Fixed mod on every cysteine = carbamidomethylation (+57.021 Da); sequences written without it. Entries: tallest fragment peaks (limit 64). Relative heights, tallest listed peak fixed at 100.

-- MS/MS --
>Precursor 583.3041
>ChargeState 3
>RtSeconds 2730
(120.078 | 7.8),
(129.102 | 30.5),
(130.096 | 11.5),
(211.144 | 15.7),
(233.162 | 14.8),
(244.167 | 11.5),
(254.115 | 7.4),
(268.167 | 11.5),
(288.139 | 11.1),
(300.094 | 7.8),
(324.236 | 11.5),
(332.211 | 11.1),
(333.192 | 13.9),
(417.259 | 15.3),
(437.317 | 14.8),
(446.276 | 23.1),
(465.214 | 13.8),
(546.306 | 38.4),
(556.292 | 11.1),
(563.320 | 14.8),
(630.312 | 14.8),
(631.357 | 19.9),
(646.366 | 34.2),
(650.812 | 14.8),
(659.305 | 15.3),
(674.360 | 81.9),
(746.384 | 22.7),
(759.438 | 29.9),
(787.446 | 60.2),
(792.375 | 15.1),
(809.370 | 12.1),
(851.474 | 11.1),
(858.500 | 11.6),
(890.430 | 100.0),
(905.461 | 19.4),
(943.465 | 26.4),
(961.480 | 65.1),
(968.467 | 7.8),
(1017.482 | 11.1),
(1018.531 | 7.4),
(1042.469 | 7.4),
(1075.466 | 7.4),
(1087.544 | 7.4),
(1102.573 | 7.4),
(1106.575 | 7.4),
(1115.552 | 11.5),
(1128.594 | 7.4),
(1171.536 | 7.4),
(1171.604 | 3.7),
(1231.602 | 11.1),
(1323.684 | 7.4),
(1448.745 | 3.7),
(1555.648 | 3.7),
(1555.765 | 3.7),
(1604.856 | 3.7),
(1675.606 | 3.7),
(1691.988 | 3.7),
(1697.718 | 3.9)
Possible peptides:
1. RLFEQIAGSDNAISAR (0.99)
Monoisotopic mass: 1746.9013 Da
Mass error: -6.2 ppm
Matched intensity: 51%
Bonds covered: 10 of 15
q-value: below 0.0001
Observed mass: 1746.890 Da
Peak labels: 120.078 imm. F | 333.192 y3 | 417.259 b3 | 446.276 y4 | 546.306 b4 | 631.357 y6 | 674.360 b5 | 746.384 y7 | 787.446 b6 | 858.500 b7 | 890.430 y9 | 943.465 y10-H2O | 961.480 y10 | 1231.602 b11 | 1555.765 b15-H2O

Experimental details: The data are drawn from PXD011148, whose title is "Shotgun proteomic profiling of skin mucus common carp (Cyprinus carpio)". Taxon: Cyprinus carpio. The protease here was trypsin. Analysis was carried out on TripleTOF 5600.